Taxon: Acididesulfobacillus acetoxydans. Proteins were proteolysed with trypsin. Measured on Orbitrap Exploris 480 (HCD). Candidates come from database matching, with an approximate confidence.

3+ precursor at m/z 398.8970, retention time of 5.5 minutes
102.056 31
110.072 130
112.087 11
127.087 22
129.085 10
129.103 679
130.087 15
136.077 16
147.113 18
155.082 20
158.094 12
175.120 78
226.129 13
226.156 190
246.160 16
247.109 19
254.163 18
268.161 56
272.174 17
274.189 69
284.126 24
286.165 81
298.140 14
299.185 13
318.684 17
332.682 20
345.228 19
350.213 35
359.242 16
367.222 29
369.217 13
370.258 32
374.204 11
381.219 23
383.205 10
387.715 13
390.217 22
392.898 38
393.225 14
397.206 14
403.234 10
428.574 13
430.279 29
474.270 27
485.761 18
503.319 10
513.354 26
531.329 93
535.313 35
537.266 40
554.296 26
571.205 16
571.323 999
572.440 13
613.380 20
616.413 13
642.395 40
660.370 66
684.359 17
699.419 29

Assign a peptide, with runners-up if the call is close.
- RAAVHETALAR: very high

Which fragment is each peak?
102.06 (imm(E)); 110.07 (imm(H)); 112.09 (imm(R-NH3)); 158.09 (y1-NH3); 175.12 (y1); 246.16 (y2); 268.16 (b5^2); 299.19 (b3); 332.68 (b6^2); 359.24 (y3); 374.20 (b7-H2O^2); 383.21 (b7^2); 390.22 (y7-H2O^2); 392.90 (parent-H2O^3); 393.23 (parent-NH3^3); 430.28 (y4); 531.33 (y5); 535.31 (b5); 660.37 (y6)

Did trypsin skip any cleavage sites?
1 skipped, after R1.